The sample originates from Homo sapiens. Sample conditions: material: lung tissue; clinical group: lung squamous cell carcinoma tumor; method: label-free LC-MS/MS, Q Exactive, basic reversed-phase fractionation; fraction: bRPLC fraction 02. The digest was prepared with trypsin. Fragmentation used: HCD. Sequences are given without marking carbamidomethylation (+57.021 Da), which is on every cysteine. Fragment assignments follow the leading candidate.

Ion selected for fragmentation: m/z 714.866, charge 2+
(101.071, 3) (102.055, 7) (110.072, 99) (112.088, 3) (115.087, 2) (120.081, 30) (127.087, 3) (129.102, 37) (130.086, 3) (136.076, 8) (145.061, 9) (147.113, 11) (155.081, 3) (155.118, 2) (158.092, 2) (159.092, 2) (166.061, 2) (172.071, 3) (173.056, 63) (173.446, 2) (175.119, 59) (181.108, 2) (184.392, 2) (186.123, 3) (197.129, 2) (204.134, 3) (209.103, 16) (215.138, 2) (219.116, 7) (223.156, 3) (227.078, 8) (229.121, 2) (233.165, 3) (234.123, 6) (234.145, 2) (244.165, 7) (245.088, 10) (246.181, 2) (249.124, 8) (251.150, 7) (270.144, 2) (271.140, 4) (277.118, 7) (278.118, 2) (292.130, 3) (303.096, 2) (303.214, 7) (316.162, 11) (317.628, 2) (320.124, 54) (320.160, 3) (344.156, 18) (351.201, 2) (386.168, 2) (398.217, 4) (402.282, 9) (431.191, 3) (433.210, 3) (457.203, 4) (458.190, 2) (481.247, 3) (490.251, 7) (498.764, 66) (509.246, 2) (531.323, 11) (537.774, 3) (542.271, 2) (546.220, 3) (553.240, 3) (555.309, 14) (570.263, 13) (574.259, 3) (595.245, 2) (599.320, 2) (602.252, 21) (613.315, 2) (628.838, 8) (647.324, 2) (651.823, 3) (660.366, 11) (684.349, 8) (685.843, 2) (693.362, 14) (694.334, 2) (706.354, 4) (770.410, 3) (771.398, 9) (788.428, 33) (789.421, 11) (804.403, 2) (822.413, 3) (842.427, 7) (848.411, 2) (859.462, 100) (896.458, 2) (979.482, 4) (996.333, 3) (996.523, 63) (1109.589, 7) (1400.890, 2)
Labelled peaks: 175.119: y1, 303.214: y2, 402.282: y3, 531.323: y4, 660.366: y5, 788.428: y6, 859.462: y7, 996.523: y8, 498.764: y8^2+, 555.309: y9^2+, 628.838: y10^2+, 173.056: b1, 320.124: b2, 433.210: b3, 570.263: b4, 158.092: y1-NH3, 770.410: y6-H2O, 771.398: y6-NH3, 842.427: y7-NH3, 490.251: y8-NH3^2+, 145.061: a1, 292.130: a2, 542.271: a4, 706.354: p-NH3^2+, 181.108: internal HA-CO, 209.103: internal HA, 223.156: internal LH-CO, 251.150: internal LH, 398.217: internal FLH, 458.190: internal AQEE, 101.071: Q immonium, 102.055: E immonium, 110.072: H immonium, 112.088: R-NH3 immonium, 120.081: F immonium
Top candidate: [Carbamyl]-EFLHAQEEVKR
Probability: 0.99
Modified residues: carbamylation on the N-terminus; Formula: C62H97N19O20; Monoisotopic mass: 1427.7157 Da; Intensity explained: 70%; Backbone bonds with an ion: 10 of 10; Source protein: 26S proteasome regulatory subunit 6B (PSMC4, P43686); Protein positions: 71-81; Protein's organism: Homo sapiens; Residues the ladder does not order: none